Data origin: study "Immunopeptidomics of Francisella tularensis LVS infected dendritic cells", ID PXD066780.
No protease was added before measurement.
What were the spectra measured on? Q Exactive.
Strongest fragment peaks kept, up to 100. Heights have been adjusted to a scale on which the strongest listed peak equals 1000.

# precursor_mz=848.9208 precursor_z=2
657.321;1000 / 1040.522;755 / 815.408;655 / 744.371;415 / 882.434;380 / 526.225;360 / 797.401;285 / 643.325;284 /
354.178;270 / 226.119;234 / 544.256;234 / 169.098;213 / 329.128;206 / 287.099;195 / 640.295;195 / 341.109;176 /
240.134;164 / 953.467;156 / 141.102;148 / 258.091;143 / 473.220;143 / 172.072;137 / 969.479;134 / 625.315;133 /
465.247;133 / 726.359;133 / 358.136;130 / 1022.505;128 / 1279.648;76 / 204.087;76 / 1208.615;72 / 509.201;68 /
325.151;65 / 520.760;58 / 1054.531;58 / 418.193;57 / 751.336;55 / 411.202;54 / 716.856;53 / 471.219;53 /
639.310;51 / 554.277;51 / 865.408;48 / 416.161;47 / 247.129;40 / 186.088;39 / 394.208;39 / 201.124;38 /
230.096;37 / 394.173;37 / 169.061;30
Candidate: APC[Carbamidomethyl]SKVTAPQPAANGDL, confident
Modifications: carbamidomethylation on C3
Formula: C71H117N21O25S
Mass error: +1.2 ppm
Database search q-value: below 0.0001
Protein match: Calcium-transporting ATPase type 2C member 1 (Atp2c1, Q80XR2)
Location: 193-209
Order not fixed by the main ion series: A1-P2, P9-Q10, P11-A12, N14-G15, D16-L17
Explained peaks: 247.129 [y2] | 418.193 [y4] | 657.321 [y7] | 882.434 [y9] | 953.467 [y10] | 169.098 [b2] | 329.128 [b3] | 416.161 [b4] | 544.256 [b5] | 643.325 [b6] | 744.371 [b7] | 815.408 [b8] | 1040.522 [b10] | 520.760 [b10^2+] | 1208.615 [b12] | 1279.648 [b13] | 471.219 [y5-H2O] | 639.310 [y7-H2O] | 640.295 [y7-NH3] | 865.408 [y9-NH3] | 625.315 [b6-H2O] | 726.359 [b7-H2O] | 797.401 [b8-H2O] | 1022.505 [b10-H2O] | 716.856 [b15-H2O^2+] | 141.102 [a2] | 172.072 [int NG] | 186.088 [int AN] | 201.124 [int VT] | 226.119 [int PQ] | 230.096 [int PC[Carbamidomethyl]-CO] | 240.134 [int PAA] | 258.091 [int PC[Carbamidomethyl]] | 287.099 [int NGD] | 354.178 [int PAAN] | 358.136 [int ANGD] | 394.208 [int APQP] | 411.202 [int PAANG] | 465.247 [int PQPAA] | 473.220 [int PC[Carbamidomethyl]SK] | 526.225 [int PAANGD]